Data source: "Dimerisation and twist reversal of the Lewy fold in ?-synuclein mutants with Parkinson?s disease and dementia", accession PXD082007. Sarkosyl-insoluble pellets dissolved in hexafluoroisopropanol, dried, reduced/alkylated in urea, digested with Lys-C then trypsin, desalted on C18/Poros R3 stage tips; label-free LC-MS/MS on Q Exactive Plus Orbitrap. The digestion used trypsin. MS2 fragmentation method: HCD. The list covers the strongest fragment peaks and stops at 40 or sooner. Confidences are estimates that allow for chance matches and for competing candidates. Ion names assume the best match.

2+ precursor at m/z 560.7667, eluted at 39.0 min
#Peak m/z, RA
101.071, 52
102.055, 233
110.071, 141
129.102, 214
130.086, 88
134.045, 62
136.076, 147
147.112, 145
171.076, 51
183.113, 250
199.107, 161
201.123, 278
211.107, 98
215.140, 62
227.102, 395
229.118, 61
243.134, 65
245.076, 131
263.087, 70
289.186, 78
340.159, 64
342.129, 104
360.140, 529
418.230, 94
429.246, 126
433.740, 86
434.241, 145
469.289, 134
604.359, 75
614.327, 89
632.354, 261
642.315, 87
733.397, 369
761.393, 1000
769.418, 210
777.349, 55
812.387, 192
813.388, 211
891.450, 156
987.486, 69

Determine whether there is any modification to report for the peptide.
No, none.

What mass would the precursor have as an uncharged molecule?
First m/z − 1.00728, then × 2: 1119.519 Da.

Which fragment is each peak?
* 101.071 = Q immonium
* 102.055 = E immonium
* 134.045 = y1
* 136.076 = Y immonium
* 245.076 = y2-H2O
* 263.087 = y2
* 342.129 = y3-H2O
* 360.140 = y3
* 469.289 = b4
* 604.359 = a5
* 632.354 = b5
* 733.397 = a6
* 761.393 = b6
* 987.486 = b8

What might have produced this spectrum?
RLAQYEPED 0.99

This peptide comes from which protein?
Leucine zipper transcription factor-like protein 1 (LZTFL1, Q9NQ48), residues 291 to 299.

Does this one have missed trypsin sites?
1, located after R1.

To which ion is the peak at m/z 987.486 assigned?
m/z 987.486: b8, the first 8 residues (RLAQYEPE), charge 1+.